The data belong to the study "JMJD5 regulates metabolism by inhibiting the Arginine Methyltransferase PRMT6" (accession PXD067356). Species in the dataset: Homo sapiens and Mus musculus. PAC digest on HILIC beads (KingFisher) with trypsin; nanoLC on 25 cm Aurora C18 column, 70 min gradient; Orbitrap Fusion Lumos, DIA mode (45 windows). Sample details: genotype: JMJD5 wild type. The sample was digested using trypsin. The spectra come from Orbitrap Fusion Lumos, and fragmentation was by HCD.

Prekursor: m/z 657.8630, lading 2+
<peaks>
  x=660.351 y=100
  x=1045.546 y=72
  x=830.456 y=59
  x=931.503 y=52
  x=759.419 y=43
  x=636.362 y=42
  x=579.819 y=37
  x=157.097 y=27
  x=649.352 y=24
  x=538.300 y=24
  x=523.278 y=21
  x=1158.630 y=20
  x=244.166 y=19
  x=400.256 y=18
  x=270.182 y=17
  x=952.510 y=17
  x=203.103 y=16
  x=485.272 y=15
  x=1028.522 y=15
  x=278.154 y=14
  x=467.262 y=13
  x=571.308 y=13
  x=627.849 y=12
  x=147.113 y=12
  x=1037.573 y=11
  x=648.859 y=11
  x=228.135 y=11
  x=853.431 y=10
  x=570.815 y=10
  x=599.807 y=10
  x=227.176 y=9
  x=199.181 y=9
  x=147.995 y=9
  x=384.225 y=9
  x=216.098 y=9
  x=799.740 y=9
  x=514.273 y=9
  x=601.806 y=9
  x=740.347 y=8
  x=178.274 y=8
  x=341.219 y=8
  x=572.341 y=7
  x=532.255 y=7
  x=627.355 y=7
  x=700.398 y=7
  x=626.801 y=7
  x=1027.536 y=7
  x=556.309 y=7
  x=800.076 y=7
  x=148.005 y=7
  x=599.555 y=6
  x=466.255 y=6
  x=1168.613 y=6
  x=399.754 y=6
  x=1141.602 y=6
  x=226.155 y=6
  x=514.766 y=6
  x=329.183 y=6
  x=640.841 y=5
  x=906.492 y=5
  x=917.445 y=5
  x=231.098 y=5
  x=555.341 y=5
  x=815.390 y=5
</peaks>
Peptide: (+43.01)-LLNTAVPREMK (fairly confident)
Formula: C56H99N17O17S
Calculated mass: 1313.7126 Da
Backbone bonds with an ion: 8 of 10
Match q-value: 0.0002
Protein's organism: Homo sapiens
Stretches of unproven order: P7-E9
Annotation:
<peaks>
  x=660.351 y=100 y5
  x=1045.546 y=72 y9
  x=830.456 y=59 y7
  x=931.503 y=52 y8
  x=759.419 y=43 y6
  x=636.362 y=42 unassigned
  x=579.819 y=37 y10(2+)
  x=157.097 y=27 b1
  x=649.352 y=24 p-NH3(2+)
  x=538.300 y=24 b5-H2O
  x=523.278 y=21 y9(2+)
  x=1158.630 y=20 y10
  x=244.166 y=19 unassigned
  x=400.256 y=18 unassigned
  x=270.182 y=17 b2
  x=952.510 y=17 unassigned
  x=203.103 y=16 unassigned
  x=485.272 y=15 b4
  x=1028.522 y=15 y9-NH3
  x=278.154 y=14 y2
  x=467.262 y=13 b4-H2O
  x=571.308 y=13 y10-NH3(2+)
  x=627.849 y=12 unassigned
  x=147.113 y=12 y1
  x=1037.573 y=11 b9
  x=648.859 y=11 p-H2O(2+)
  x=228.135 y=11 int LN
  x=853.431 y=10 unassigned
  x=570.815 y=10 y10-H2O(2+)
  x=599.807 y=10 unassigned
  x=227.176 y=9 unassigned
  x=199.181 y=9 unassigned
  x=147.995 y=9 unassigned
  x=384.225 y=9 b3
  x=216.098 y=9 int NT
  x=799.740 y=9 unassigned
  x=514.273 y=9 y9-H2O(2+)
  x=601.806 y=9 unassigned
  x=740.347 y=8 unassigned
  x=178.274 y=8 unassigned
  x=341.219 y=8 unassigned
  x=572.341 y=7 unassigned
  x=532.255 y=7 unassigned
  x=627.355 y=7 unassigned
  x=700.398 y=7 unassigned
  x=626.801 y=7 unassigned
  x=1027.536 y=7 y9-H2O
  x=556.309 y=7 b5
  x=800.076 y=7 unassigned
  x=148.005 y=7 unassigned
  x=599.555 y=6 unassigned
  x=466.255 y=6 y8(2+)
  x=1168.613 y=6 b10
  x=399.754 y=6 unassigned
  x=1141.602 y=6 y10-NH3
  x=226.155 y=6 unassigned
  x=514.766 y=6 y9-NH3(2+)
  x=329.183 y=6 int LNT
  x=640.841 y=5 unassigned
  x=906.492 y=5 unassigned
  x=917.445 y=5 unassigned
  x=231.098 y=5 unassigned
  x=555.341 y=5 unassigned
  x=815.390 y=5 unassigned
</peaks>